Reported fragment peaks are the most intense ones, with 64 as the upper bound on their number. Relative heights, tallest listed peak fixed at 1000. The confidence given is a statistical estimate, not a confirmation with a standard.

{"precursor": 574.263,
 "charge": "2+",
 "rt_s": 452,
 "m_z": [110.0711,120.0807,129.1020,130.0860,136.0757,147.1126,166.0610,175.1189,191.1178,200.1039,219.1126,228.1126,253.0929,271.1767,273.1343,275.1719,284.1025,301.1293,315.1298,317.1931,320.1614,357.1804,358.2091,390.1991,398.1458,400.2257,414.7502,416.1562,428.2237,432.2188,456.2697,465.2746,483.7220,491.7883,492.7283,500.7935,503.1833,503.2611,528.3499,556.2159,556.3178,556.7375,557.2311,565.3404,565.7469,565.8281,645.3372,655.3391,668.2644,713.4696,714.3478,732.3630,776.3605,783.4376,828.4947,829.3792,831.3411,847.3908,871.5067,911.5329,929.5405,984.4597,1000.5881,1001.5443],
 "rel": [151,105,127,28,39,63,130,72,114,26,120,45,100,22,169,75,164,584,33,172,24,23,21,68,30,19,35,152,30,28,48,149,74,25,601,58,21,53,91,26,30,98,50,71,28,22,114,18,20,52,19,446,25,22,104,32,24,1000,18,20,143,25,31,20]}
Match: YHDSAAADAAR (99%)
Modifications: none | Elemental formula: C47H70N16O18 | Theoretical neutral mass: 1146.5054 Da | Intensity explained: 62% | Backbone bonds with an ion: 8 of 10 | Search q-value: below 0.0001 | From protein: Tyrosine--tRNA ligase (Amuc_0140, B2ULU0) | Location: 288-298 | Order not shown by the fragments: none
Fragment ions:
175.12,y1
317.19,y3
432.22,y4
503.26,y5
645.34,y7
732.36,y8
847.39,y9
492.73,y10++
301.13,b2
416.16,b3
503.18,b4
714.35,y8-H2O
829.38,y9-H2O
483.72,y10-H2O++
398.15,b3-H2O
556.22,b5-H2O
273.13,a2
565.75,precursor-NH3++
253.09,int(HD)
110.07,immonium H
136.08,immonium Y

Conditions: The sample originates from Akkermansia muciniphila ATCC BAA-835. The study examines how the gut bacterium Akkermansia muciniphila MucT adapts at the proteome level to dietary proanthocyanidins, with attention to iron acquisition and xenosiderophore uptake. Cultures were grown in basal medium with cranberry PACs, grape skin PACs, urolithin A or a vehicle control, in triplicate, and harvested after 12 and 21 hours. The sample: strain: MucT (ATCC BAA-835); material: cells; medium: basal medium; treatment: vehicle control; time: 12 h. Protein digestion was performed with trypsin. The mass spectrometer used was Orbitrap Exploris 480, with HCD as the fragmentation method.